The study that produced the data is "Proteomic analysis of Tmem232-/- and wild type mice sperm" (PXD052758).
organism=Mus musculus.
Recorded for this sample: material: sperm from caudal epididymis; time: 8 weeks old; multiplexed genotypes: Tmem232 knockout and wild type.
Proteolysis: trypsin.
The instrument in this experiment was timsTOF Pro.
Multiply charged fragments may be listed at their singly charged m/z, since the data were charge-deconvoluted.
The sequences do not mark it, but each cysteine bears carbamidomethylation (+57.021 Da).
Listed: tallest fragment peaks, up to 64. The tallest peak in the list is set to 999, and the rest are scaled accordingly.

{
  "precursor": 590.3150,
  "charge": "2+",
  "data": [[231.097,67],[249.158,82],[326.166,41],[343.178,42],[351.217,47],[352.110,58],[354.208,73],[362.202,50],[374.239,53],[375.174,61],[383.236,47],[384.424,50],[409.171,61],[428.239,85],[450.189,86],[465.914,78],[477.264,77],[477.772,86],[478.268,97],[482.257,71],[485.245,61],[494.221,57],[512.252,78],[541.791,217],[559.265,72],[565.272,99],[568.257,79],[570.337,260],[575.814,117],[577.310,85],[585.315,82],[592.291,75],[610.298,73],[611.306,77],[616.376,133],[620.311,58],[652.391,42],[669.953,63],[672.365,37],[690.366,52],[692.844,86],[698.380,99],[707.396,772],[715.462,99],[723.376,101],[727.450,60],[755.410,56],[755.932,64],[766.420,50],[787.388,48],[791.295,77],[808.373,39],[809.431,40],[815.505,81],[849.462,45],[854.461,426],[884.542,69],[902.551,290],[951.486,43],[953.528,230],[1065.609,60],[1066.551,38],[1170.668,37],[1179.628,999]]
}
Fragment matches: y5 570.337, y6 707.396, y6^2 354.208, y7 854.461, y8 953.528, y8^2 477.264, y9^2 541.791, b3 326.166, b5 610.298, b6 723.376, y6-NH3 690.366, b5-H2O 592.291, precursor 1179.628
Call: PEVFHLNPAR (0.99)
PTMs: none
Chemical formula: C54H82N16O14
Precursor error: -3.6 ppm
Explained intensity: 48%
Bond coverage: 6 of 9
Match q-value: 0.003
Observed mass: 1178.615 Da